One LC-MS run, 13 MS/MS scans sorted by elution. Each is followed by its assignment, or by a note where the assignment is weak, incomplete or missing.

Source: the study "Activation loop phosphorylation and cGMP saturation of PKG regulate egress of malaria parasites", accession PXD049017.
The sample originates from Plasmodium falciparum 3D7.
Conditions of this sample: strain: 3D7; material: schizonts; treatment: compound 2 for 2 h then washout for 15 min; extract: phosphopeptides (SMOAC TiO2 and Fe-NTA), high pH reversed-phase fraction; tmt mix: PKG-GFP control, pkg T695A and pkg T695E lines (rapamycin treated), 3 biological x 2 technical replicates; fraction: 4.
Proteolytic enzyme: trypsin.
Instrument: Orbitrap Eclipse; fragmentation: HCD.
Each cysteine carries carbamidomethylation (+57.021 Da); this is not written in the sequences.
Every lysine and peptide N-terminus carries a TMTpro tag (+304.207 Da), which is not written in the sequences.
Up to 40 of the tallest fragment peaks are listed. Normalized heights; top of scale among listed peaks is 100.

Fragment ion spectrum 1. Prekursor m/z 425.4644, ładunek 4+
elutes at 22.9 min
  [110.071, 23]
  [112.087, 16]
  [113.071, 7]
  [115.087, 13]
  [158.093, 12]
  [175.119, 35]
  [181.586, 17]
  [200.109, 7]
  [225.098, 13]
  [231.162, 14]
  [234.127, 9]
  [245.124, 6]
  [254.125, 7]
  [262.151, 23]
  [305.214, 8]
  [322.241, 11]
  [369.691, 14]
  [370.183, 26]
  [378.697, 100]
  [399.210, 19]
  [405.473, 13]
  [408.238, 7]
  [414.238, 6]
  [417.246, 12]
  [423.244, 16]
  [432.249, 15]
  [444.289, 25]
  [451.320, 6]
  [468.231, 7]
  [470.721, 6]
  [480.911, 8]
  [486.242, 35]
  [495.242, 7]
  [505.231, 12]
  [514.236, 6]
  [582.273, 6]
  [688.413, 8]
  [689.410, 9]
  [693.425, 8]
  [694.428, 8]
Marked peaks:
175.119,y1 +R
262.151,y2 +S
399.210,y3 +H
200.109,y3++
231.162,b1++ +R
432.249,b5++
158.093,y1-NH3
245.124,y2-NH3
468.231,y4-H3PO4
369.691,y6-H3PO4++
470.721,y8-H3PO4++
514.236,y9-H3PO4++
423.244,b5-H2O++
110.071,imm H
112.087,imm R-NH3
305.214,tag ion
Candidate: RLSSDNRS(ph)HSR (moderate, 65%); or RLSS(ph)DNRSHSR (very weak, 25%)
The doubt is over which residue is modified.
From protein: Serine/arginine-rich splicing factor 4 (PF3D7_1022400, Q8IJI0)
Residues: 330-340

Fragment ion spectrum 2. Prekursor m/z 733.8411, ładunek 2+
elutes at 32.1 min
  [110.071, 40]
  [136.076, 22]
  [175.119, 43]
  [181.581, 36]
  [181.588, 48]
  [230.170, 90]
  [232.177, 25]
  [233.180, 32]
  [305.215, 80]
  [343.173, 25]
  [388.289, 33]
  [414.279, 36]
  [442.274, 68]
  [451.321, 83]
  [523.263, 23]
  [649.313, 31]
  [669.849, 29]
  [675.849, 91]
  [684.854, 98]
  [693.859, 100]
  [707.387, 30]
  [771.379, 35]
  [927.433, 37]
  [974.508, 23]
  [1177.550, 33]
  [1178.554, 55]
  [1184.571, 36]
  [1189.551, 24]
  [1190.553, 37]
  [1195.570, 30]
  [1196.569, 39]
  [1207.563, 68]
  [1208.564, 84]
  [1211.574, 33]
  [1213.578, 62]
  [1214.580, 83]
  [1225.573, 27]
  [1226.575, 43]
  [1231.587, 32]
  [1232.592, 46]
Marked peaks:
175.119,y1 +R
523.263,y4 +YNA
771.379,y6 +FT
442.274,b1 +H
343.173,y3-NH3
927.433,y8-H3PO4
414.279,a1
684.854,precursor-H3PO4++
110.071,imm H
136.076,imm Y
305.215,tag ion
Candidate: HSS(ph)FTYNAR (strong, 85%); or HS(ph)SFTYNAR (very weak, 10%)
The doubt is over which residue is modified.
Formula: C55[13C]7H93N16[15N]2O21P
From protein: Serine/threonine protein kinase, putative (PF3D7_1356800, Q8IDD4)
Residues: 2703-2711

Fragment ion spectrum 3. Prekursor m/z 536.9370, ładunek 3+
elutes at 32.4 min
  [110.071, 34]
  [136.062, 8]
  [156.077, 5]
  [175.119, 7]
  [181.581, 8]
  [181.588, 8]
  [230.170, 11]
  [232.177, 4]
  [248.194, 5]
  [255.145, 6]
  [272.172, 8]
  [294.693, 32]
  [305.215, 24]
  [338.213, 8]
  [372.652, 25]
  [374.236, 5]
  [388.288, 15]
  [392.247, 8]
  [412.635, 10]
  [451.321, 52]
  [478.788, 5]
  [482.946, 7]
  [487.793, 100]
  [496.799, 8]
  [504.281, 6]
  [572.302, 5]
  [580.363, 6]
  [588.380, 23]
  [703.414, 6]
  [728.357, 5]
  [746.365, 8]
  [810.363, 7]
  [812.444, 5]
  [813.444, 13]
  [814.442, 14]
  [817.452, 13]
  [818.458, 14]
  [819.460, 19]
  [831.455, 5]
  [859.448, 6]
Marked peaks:
451.321,y1 +K
588.380,y2 +H
294.693,y2++
392.247,b1 +S
810.363,b5-H3PO4
504.281,precursor-H3PO4+++
110.071,imm H
305.215,tag ion
Candidate: SM(ox)DS(ph)SIHK (weak, 45%); or SM(ox)DSS(ph)IHK (weak, 45%); or S(ph)M(ox)DSSIHK (very weak, 5%)
The doubt is over which residue is modified.
From protein: Uncharacterized protein (PF3D7_1021700, Q8IJI6)
Residues: 4949-4956

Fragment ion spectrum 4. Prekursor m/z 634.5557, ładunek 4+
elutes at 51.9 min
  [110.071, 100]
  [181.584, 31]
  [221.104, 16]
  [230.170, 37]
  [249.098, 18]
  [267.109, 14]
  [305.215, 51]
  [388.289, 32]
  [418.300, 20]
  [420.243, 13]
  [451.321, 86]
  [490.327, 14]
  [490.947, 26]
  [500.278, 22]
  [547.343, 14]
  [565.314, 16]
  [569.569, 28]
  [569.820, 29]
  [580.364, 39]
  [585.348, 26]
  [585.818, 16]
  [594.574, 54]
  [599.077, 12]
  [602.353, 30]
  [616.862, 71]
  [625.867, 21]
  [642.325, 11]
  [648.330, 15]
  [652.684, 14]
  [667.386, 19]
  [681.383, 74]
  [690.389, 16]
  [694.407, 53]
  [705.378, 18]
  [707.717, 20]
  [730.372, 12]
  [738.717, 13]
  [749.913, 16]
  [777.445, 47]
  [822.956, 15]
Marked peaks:
451.321,y1 +K
580.364,y2 +E
694.407,y3 +N
418.300,b1 +L
547.343,b2 +E
490.327,b3++ +K
777.445,y4-CH4SO
565.314,b4-NH3++
730.372,b7-H3PO4++
110.071,imm H
305.215,tag ion
Candidate: LEKS(ph)S(ph)DEHM(ox)NEK (very strong, 99%)
Formula: C82[13C]21H172N20[15N]6O40P2S
From protein: Polyadenylate-binding protein-interacting protein 1, putative (PF3D7_1107300, Q8IIS9)
Residues: 2295-2306

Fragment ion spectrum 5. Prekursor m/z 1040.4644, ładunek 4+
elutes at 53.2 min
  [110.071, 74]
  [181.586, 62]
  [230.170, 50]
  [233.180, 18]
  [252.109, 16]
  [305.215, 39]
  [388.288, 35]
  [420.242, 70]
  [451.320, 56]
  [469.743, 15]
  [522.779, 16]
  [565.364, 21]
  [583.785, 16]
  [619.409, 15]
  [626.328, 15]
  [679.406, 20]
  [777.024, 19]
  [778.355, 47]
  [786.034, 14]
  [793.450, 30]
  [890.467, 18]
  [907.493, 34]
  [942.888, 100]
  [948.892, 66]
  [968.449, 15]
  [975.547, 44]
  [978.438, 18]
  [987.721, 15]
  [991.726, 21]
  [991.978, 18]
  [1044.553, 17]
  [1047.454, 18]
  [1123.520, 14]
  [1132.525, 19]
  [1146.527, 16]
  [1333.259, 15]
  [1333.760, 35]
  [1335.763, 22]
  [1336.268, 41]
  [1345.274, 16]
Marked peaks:
451.320,y1 +K
565.364,y2 +N
679.406,y3 +N
793.450,y4 +N
907.493,y5 +N
1044.553,y6 +H
522.779,y6++
420.242,b1 +D
890.467,y5-NH3
110.071,imm H
305.215,tag ion
Candidate: DSS(ph)RHS(ph)NNIYNYQSVDNHYINEHNNNNK (very weak, 15%); or DSSRHS(ph)NNIYNYQS(ph)VDNHYINEHNNNNK (very weak, 10%); or DS(ph)SRHS(ph)NNIYNYQSVDNHYINEHNNNNK (very weak, 10%); or DSSRHS(ph)NNIY(ph)NYQSVDNHYINEHNNNNK (very weak, 5%)
The doubt is over which residue is modified.

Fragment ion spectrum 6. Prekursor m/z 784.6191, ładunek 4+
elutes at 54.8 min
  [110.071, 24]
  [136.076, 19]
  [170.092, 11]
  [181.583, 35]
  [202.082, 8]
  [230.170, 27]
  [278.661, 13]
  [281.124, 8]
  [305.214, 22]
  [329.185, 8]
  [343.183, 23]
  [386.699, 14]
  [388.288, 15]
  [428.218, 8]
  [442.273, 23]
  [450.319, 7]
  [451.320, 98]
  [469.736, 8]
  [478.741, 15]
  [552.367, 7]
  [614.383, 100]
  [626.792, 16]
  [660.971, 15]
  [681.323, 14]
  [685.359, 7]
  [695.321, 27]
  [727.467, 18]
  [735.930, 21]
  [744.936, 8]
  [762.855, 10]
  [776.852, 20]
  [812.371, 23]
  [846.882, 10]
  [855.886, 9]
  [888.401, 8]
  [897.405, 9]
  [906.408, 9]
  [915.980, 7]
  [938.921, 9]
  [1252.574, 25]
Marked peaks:
451.320,y1 +K
614.383,y2 +Y
727.467,y3 +L
442.273,b1 +H
278.661,b2++ +N
685.359,b3 +E
343.183,b3++
386.699,b4++ +S
1252.574,b8
626.792,b8++
695.321,b9++ +H
776.852,b10++ +Y
812.371,b11++ +A
855.886,b12++ +S
906.408,b13++ +T
428.218,b5-H2O++
478.741,b6-H2O++
846.882,b12-H2O++
897.405,b13-H2O++
110.071,imm H
136.076,imm Y
305.214,tag ion
Candidate: HNESTTYDHYASTTSQS(ph)NLYK (very weak, 30%); or HNESTTYDHYASTTS(ph)QSNLYK (very weak, 25%); or HNESTTYDHYAS(ph)TTSQSNLYK (very weak, 20%); or HNESTTYDHYAST(ph)TSQSNLYK (very weak, 10%)
The doubt is over which residue is modified.
From protein: Cell cycle associated protein, putative (PF3D7_1220300, Q8I5L0)
Residues: 1288-1308

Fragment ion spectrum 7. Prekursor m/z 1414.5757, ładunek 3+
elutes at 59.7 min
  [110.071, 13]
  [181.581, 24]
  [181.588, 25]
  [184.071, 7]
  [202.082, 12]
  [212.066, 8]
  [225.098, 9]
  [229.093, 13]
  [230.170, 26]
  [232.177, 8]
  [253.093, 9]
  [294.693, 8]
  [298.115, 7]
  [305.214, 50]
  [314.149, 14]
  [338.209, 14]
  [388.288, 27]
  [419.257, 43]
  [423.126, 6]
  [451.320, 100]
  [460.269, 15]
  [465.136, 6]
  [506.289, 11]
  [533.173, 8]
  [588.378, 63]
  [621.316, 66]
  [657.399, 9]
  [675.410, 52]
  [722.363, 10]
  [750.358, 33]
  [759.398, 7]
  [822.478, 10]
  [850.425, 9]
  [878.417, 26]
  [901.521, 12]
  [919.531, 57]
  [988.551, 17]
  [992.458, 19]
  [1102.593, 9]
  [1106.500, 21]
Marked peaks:
451.320,y1 +K
588.378,y2 +H
294.693,y2++
675.410,y3 +S
338.209,y3++
822.478,y4 +F
919.531,y5 +P
460.269,y5++
419.257,b1 +N
506.289,b2 +S
621.316,b3 +D
750.358,b4 +E
878.417,b5 +Q
992.458,b6 +N
1106.500,b7 +N
657.399,y3-H2O
901.521,y5-H2O
988.551,y6-H3PO4
1102.593,y7-H3PO4
722.363,a4
850.425,a5
184.071,int(NS-H2O)
202.082,int(NS)
225.098,int(SH)
229.093,int(NN)
110.071,imm H
305.214,tag ion
Candidate: NSDEQNNSNNNNNNSSSSNFCS(ph)NNNS(ph)PFSHK (very weak, 15%); or NSDEQNNS(ph)NNNNNNSSSSNFCSNNNS(ph)PFSHK (very weak, 15%); or NSDEQNNSNNNNNNS(ph)SSSNFCSNNNS(ph)PFSHK (very weak, 15%); or NSDEQNNSNNNNNNSSSS(ph)NFCSNNNS(ph)PFSHK (very weak, 15%)
The doubt is over which residue is modified.

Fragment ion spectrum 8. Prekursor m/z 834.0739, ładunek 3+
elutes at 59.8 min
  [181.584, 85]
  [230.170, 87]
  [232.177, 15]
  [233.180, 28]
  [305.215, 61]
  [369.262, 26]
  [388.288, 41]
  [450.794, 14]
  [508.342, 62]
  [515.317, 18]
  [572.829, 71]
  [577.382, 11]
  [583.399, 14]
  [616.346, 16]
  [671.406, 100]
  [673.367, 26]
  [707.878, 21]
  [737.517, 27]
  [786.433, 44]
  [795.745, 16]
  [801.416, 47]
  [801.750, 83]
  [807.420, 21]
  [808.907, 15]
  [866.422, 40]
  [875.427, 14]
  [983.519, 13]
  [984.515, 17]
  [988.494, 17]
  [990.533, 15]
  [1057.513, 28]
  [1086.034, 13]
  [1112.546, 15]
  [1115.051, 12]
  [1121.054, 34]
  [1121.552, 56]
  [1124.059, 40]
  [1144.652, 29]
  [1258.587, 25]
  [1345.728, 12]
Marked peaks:
508.342,y2 +KG
671.406,y3 +Y
786.433,y4 +D
988.494,y6 +SD
737.517,b1 +K
369.262,b1++
450.794,b2++ +Y
515.317,b3++ +E
1144.652,b4 +D
572.829,b4++
616.346,b5++ +S
1345.728,b6 +N
673.367,b6++
1057.513,y7-H3PO4
1258.587,y9-H3PO4
707.878,b7-H3PO4++
808.907,b9-H3PO4++
866.422,b10-H3PO4++
801.416,precursor-H3PO4+++
305.215,tag ion
801.750,precursor-H3PO4+++ isotope
Candidate: KYEDSNS(ph)SDDYKG (very strong, 98%)
Formula: C86[13C]21H166N19[15N]6O40P
From protein: PPPDE peptidase, putative (PF3D7_1006900, Q8IJX2)
Residues: 207-219

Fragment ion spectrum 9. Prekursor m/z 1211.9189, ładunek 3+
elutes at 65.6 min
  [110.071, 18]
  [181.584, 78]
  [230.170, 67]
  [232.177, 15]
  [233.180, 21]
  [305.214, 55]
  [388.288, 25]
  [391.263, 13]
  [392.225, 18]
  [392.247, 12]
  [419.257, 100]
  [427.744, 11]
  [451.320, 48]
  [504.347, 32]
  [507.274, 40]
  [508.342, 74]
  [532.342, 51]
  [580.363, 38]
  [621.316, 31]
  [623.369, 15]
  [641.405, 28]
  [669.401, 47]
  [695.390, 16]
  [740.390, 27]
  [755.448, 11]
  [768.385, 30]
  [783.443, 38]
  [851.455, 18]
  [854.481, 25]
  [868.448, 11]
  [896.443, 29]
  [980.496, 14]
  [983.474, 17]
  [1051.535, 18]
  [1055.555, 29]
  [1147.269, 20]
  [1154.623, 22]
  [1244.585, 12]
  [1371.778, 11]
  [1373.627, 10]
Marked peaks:
451.320,y1 +K
580.363,y2 +E
695.390,y3 +D
419.257,b1 +N
532.342,b2 +I
669.401,b3 +H
783.443,b4 +N
392.225,b4++
854.481,b5 +A
427.744,b5++
1055.555,b7 +SN
1154.623,b8 +V
391.263,a1
504.347,a2
641.405,a3
755.448,a4
110.071,imm H
305.214,tag ion
Candidate: NIHNASNVYS(ph)DGS(ph)NQVVENKDEK (weak, 50%); or NIHNASNVY(ph)S(ph)DGSNQVVENKDEK (very weak, 25%); or NIHNASNVY(ph)SDGS(ph)NQVVENKDEK (very weak, 15%)
The doubt is over which residue is modified.
From protein: Serine esterase, putative (PF3D7_1116100, C6S3F2)
Residues: 1035-1057
Likely also present: SDNFQSFNEAENNDGK/2 at m/z 1212.59, with b2 507.274, y2 508.342, b3 621.316, y3 623.369, b4 768.385, y5 851.455, b5 896.443, y6 980.496, b6 983.474, y7 1051.535, b8 1244.585, b9 1373.627

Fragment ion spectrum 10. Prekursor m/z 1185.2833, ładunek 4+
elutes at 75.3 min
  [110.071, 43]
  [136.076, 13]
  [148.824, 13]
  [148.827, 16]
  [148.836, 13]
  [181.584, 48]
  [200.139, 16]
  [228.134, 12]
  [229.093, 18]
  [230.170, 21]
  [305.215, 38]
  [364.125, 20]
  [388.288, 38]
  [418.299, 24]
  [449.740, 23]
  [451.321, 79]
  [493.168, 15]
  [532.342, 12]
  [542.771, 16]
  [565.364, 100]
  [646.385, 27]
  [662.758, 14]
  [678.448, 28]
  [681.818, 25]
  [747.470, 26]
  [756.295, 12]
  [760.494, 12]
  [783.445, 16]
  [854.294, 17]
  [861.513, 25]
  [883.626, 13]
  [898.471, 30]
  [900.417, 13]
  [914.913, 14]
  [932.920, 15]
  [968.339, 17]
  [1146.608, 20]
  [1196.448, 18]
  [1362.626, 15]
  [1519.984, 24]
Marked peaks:
451.321,y1 +K
565.364,y2 +N
678.448,y3 +I
418.299,b1 +I
532.342,b2 +N
646.385,b3 +N
783.445,b4 +H
898.471,b5 +D
449.740,b5++
542.771,b7++ +GE
1362.626,b9 +YD
681.818,b9++
747.470,y4-H3PO4
861.513,y5-H3PO4
200.139,int(NI-CO)
228.134,int(NI)
229.093,int(NN)
110.071,imm H
136.076,imm Y
305.215,tag ion
Candidate: INNHDGEYDM(ox)TSGHPIGNMNNTENINNIDSM(ox)NS(ph)INK (moderate, 70%)

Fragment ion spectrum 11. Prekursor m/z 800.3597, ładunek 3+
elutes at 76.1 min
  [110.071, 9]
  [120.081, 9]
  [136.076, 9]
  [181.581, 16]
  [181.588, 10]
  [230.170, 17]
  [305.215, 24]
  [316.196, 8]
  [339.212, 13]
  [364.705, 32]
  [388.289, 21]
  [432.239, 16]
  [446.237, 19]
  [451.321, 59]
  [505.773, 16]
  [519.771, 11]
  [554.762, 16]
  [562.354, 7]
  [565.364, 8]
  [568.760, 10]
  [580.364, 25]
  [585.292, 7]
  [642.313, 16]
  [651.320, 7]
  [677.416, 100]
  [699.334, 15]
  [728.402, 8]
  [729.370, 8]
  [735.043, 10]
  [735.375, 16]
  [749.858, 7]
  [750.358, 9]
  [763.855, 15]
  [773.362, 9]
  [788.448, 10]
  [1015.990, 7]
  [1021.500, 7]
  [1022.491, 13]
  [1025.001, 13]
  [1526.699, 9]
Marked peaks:
451.321,y1 +K
580.364,y2 +E
677.416,y3 +P
339.212,y3++
562.354,y2-H2O
788.448,y4-H2O
568.760,b6-H3PO4++
120.081,imm F
136.076,imm Y
305.215,tag ion
Candidate: SRES(ph)Y(ph)FMNNEPEK (weak, 55%); or S(ph)RES(ph)YFMNNEPEK (very weak, 20%); or S(ph)RESY(ph)FMNNEPEK (very weak, 15%)
The doubt is over which residue is modified.
From protein: Alpha/beta-hydrolase, putative (PF3D7_1328500, A0A5K1K859)
Residues: 282-294

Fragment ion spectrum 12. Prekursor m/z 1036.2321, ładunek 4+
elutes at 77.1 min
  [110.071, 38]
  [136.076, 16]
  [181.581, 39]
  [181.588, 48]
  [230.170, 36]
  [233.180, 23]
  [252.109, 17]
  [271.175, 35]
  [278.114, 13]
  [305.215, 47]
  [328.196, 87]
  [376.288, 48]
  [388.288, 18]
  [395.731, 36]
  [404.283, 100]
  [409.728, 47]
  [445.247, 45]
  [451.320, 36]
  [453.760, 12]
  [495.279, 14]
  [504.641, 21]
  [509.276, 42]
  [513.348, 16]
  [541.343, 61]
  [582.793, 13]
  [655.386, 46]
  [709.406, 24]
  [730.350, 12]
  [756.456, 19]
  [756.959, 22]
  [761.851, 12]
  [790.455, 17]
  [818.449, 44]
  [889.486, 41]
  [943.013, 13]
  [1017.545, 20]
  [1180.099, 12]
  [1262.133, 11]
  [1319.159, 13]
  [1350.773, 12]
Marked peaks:
451.320,y1 +K
709.406,y3 +EE
756.456,y7++
504.641,y7+++
943.013,y10++ +EED
404.283,b1 +V
541.343,b2 +H
271.175,b2++
655.386,b3 +N
328.196,b3++
818.449,b4 +Y
409.728,b4++
889.486,b5 +A
445.247,b5++
1017.545,b6 +Q
509.276,b6++
582.793,b7++ +M(ox)
761.851,b10++ +EDN
1180.099,y14-H3PO4++
376.288,a1
513.348,a2
790.455,a4
252.109,int(HN)
278.114,int(NY)
110.071,imm H
136.076,imm Y
305.215,tag ion
756.959,y7++ isotope
Candidate: VHNYAQM(ox)EDNYFET(ph)DEEDKRVDEEK (strong, 85%); or VHNYAQM(ox)EDNY(ph)FETDEEDKRVDEEK (very weak, 10%)
The doubt is over which residue is modified.
Formula: C156[13C]21H269N38[15N]6O65PS
From protein: Chromodomain-helicase-DNA-binding protein 1 homolog, putative (PF3D7_1023900, Q8IJG6)
Residues: 928-952

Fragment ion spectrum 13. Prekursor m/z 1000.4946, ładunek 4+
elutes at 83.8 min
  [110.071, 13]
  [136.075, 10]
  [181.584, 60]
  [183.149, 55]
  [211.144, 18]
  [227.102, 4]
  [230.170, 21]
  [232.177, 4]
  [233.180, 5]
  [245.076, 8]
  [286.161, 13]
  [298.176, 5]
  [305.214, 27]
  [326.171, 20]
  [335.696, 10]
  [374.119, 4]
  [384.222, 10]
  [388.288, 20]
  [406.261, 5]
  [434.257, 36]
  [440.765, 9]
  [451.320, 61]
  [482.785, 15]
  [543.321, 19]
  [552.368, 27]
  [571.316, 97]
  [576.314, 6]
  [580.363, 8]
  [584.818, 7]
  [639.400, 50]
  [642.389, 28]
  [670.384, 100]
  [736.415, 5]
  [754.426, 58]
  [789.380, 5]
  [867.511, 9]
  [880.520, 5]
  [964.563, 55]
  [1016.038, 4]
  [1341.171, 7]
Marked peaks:
451.320,y1 +K
552.368,y2 +T
639.400,y3 +S
754.426,y4 +D
867.511,y5 +I
964.563,y6 +P
482.785,y6++
434.257,b1 +E
571.316,b2 +H
286.161,b2++
670.384,b3 +V
335.696,b3++
384.222,b4++ +P
880.520,b5 +L
440.765,b5++
584.818,b8++ +SSN
736.415,y4-H2O
406.261,a1
543.321,a2
642.389,a3
183.149,int(PL-CO)
211.144,int(PL)
227.102,int(EP)
245.076,int(DE)
298.176,int(PLS)
326.171,int(PID)
374.119,int(DEE)
110.071,imm H
136.075,imm Y
305.214,tag ion
Candidate: EHVPLSSNMDS(ph)NKGNTYVDEEPIDSTK (weak, 40%); or EHVPLSSNMDSNKGNT(ph)YVDEEPIDSTK (very weak, 15%); or EHVPLS(ph)SNMDSNKGNTYVDEEPIDSTK (very weak, 15%); or EHVPLSS(ph)NMDSNKGNTYVDEEPIDSTK (very weak, 10%)
The doubt is over which residue is modified.
From protein: J domain-containing protein (PF3D7_1142100, Q8IHU4)
Residues: 1803-1829